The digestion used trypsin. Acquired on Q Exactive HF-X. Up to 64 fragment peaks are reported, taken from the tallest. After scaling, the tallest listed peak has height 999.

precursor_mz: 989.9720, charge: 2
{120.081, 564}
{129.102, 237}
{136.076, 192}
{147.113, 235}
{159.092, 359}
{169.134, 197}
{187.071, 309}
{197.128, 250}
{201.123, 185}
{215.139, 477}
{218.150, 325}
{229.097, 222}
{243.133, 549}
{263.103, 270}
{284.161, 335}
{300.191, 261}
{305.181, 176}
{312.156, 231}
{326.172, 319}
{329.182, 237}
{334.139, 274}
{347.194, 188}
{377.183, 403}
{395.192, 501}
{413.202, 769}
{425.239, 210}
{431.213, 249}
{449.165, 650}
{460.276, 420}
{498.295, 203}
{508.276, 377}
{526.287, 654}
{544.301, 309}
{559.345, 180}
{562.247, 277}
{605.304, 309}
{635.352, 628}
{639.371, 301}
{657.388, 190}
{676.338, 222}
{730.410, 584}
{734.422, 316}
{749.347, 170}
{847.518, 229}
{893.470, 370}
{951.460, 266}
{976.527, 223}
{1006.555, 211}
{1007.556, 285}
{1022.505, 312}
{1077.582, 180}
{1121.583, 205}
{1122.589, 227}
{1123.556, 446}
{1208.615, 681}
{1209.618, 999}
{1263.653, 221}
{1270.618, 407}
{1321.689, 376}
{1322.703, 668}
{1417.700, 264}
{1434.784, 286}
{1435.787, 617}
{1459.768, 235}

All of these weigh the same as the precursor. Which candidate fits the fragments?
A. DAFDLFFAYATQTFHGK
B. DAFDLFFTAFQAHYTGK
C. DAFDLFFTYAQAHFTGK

Answer B: DAFDLFFTAFQAHYTGK.

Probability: 99%
Matched peaks:
449.17  b4+
120.08  imm F
1123.56  y10+
1270.62  y11+
1022.51  y9+
605.30  y5+
187.07  b2+
562.25  b5+
334.14  b3+
951.46  y8+
1417.70  y12+
129.10  y1-H2O+
147.11  y1+
676.34  y6+
136.08  imm Y
305.18  y3+
Likely interfering peptide: ELTSILISDLYGNVLEAK (2+), giving y2+ 218.15, b2+ 243.13, y3+ 347.19, b4+ 431.21, y4+ 460.28, b5+ 544.30, y5+ 559.35, y7+ 730.41, y8+ 893.47, y9+ 1006.56, y10+ 1121.58, y11+ 1208.62, y12+ 1321.69, y13+ 1434.78